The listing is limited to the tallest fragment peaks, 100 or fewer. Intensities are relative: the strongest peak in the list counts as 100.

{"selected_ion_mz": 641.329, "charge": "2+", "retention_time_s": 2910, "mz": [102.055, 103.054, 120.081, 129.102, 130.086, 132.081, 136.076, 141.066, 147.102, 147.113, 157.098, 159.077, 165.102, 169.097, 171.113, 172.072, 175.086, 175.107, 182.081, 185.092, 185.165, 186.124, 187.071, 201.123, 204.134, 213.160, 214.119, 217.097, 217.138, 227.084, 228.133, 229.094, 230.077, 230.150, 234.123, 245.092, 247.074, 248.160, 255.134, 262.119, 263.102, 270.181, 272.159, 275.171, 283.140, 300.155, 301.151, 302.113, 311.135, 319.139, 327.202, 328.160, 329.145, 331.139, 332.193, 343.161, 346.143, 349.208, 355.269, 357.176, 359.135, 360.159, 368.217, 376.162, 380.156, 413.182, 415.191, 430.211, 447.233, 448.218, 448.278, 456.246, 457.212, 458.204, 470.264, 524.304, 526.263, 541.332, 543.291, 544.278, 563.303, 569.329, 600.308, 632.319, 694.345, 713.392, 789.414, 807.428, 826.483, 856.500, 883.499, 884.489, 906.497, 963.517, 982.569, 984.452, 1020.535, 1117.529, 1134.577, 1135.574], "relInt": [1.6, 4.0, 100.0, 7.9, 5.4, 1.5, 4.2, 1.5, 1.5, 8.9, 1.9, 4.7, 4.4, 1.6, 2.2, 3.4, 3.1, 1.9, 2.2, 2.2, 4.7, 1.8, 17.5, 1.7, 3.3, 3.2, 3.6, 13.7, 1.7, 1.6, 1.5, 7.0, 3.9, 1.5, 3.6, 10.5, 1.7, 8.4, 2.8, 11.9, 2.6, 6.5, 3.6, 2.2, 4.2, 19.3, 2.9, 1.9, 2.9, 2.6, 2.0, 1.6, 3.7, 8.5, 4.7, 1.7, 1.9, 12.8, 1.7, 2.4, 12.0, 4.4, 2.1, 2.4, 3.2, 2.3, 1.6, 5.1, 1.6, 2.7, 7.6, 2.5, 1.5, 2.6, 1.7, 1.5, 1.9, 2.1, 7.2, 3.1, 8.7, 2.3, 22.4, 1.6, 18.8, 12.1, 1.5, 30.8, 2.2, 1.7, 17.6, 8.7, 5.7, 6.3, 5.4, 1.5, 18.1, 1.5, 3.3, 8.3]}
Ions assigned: {"120.081": "F immonium", "129.102": "y1-H2O", "130.086": "y1-NH3", "147.113": "y1", "157.098": "GV internal", "172.072": "NG internal", "185.165": "VI-CO internal", "201.123": "VT internal", "213.160": "VI internal", "214.119": "GGV internal", "229.094": "NGG internal", "230.150": "y2-H2O", "234.123": "a2", "245.092": "b2-NH3", "247.074": "MD internal", "248.160": "y2", "262.119": "b2", "270.181": "GVI internal", "302.113": "b3-NH3", "319.139": "b3", "327.202": "GGVI internal", "328.160": "NGGV internal", "346.143": "MDV internal", "349.208": "y3", "359.135": "b4-NH3", "360.159": "IMD internal", "376.162": "b4", "448.278": "y4", "458.204": "b5-NH3", "563.303": "y5", "632.319": "prec-H2O++", "694.345": "y6", "789.414": "y7-H2O", "807.428": "y7", "906.497": "y8", "963.517": "y9", "1020.535": "y10", "1117.529": "b11-H2O", "1134.577": "y11"}
Likeliest peptide: FNGGVIMDVTTK
How sure: 99%
Mods: none
Formula: C56H92N14O18S
Theoretical neutral mass: 1280.6435 Da
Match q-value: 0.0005

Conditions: Cleaved with trypsin. The peptide ions were fragmented by HCD; the mass spectrometer was Q Exactive HF.